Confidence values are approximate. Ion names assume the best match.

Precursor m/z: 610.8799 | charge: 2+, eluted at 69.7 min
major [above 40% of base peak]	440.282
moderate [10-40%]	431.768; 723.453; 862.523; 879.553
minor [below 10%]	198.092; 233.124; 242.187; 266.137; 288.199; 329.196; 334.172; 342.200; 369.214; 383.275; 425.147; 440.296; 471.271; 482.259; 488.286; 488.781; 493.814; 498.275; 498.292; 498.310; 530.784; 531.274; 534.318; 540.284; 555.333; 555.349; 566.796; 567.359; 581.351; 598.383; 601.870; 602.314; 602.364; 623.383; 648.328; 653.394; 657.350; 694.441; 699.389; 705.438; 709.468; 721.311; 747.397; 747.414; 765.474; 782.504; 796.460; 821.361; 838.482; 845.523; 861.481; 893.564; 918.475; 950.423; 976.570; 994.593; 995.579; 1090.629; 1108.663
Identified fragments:
* 329.20 = y3
* 342.20 = b3
* 431.77 = y8-NH3^2+
* 440.28 = y8^2+
* 488.78 = y9-H2O^2+
* 581.35 = y5-NH3
* 598.38 = y5
* 601.87 = precursor-H2O^2+
* 602.36 = precursor-NH3^2+
* 623.38 = b6
* 694.44 = y6-NH3
* 765.47 = y7-NH3
* 782.50 = y7
* 862.52 = y8-NH3
* 879.55 = y8
* 976.57 = y9-H2O
* 994.59 = y9
* 1090.63 = y10-NH3
Sequence: ILDPAILRPGR (prob. 0.45) / ILDPALLRPGR (prob. 0.20) / IIDPAILRPGR (prob. 0.20) / IIDPALLRPGR (prob. 0.10)
Observed mass: 1219.745 Da

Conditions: In terms of species, the sample is from Adineta vaga. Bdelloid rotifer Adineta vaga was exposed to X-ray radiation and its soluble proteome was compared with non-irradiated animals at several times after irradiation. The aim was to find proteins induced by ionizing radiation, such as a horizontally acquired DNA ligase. Recorded for this sample: material: whole animal soluble protein extract. Digestion was done with trypsin. The data come from timsTOF Pro.